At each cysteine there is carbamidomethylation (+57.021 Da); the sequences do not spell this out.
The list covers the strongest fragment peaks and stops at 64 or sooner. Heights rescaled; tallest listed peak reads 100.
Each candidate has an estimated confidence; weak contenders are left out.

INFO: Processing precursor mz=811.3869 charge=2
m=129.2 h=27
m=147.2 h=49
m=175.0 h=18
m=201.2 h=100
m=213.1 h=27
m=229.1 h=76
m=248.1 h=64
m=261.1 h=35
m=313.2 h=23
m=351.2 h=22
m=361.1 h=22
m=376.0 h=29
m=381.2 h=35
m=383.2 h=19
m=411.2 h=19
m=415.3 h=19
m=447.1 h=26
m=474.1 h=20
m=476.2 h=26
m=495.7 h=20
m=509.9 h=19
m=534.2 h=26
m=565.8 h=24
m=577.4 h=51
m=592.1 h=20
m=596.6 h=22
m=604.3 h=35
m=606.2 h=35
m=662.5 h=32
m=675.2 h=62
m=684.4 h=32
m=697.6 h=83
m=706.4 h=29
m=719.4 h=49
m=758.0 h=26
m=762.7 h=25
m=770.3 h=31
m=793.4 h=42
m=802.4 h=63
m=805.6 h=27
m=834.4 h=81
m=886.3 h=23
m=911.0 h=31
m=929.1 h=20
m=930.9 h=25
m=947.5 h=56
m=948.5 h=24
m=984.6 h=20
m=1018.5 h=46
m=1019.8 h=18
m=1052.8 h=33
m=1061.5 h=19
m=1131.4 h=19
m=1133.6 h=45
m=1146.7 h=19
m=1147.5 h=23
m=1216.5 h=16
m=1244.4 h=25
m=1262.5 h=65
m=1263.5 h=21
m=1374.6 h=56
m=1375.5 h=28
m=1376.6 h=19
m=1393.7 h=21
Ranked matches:
1. DIMEDAIDDKLDTK	99%
PTMs: none
Chemical formula: C67H112N16O28S
Precursor error: +2.5 ppm
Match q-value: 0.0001
Source protein: Syntaxin-binding protein 1 (stxbp1a, A0A0R4IQM9)
Protein positions: 484-497
Protein's organism: Danio rerio
Neutral mass: 1620.759 Da
Order not shown by the fragments: D1-I2, D9-K10, L11-D12
Peak labels:
m=129.2 h=27 "y1-H2O"
m=147.2 h=49 "y1"
m=175.0 h=18 "none"
m=201.2 h=100 "a2"
m=213.1 h=27 "none"
m=229.1 h=76 "b2"
m=248.1 h=64 "y2"
m=261.1 h=35 "none"
m=313.2 h=23 "none"
m=351.2 h=22 "none"
m=361.1 h=22 "none"
m=376.0 h=29 "none"
m=381.2 h=35 "none"
m=383.2 h=19 "none"
m=411.2 h=19 "none"
m=415.3 h=19 "none"
m=447.1 h=26 "none"
m=474.1 h=20 "none"
m=476.2 h=26 "y4"
m=495.7 h=20 "none"
m=509.9 h=19 "y9++"
m=534.2 h=26 "none"
m=565.8 h=24 "none"
m=577.4 h=51 "none"
m=592.1 h=20 "none"
m=596.6 h=22 "none"
m=604.3 h=35 "y5 or b5"
m=606.2 h=35 "none"
m=662.5 h=32 "none"
m=675.2 h=62 "b6"
m=684.4 h=32 "none"
m=697.6 h=83 "y12++"
m=706.4 h=29 "none"
m=719.4 h=49 "y6"
m=758.0 h=26 "none"
m=762.7 h=25 "none"
m=770.3 h=31 "b7-H2O"
m=793.4 h=42 "none"
m=802.4 h=63 "p-H2O++"
m=805.6 h=27 "none"
m=834.4 h=81 "y7"
m=886.3 h=23 "none"
m=911.0 h=31 "none"
m=929.1 h=20 "none"
m=930.9 h=25 "none"
m=947.5 h=56 "y8"
m=948.5 h=24 "y8 isotope"
m=984.6 h=20 "none"
m=1018.5 h=46 "y9"
m=1019.8 h=18 "none"
m=1052.8 h=33 "none"
m=1061.5 h=19 "none"
m=1131.4 h=19 "none"
m=1133.6 h=45 "y10"
m=1146.7 h=19 "b10"
m=1147.5 h=23 "none"
m=1216.5 h=16 "none"
m=1244.4 h=25 "none"
m=1262.5 h=65 "y11"
m=1263.5 h=21 "y11 isotope"
m=1374.6 h=56 "b12"
m=1375.5 h=28 "b12 isotope"
m=1376.6 h=19 "none"
m=1393.7 h=21 "y12"

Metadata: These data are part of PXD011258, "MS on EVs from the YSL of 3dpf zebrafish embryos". The sample was obtained from Danio rerio. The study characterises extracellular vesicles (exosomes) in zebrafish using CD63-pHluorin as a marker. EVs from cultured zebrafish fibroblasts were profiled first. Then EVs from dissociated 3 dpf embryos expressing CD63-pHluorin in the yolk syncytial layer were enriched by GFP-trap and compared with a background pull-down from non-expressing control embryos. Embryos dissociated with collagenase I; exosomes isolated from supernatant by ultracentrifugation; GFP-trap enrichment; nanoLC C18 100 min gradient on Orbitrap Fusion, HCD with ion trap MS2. The sample: material: extracellular vesicles. Enzyme used for proteolysis: trypsin. The peptide ions were fragmented by HCD; the mass spectrometer was LTQ Orbitrap. Fragment tolerance: 0.5 m/z.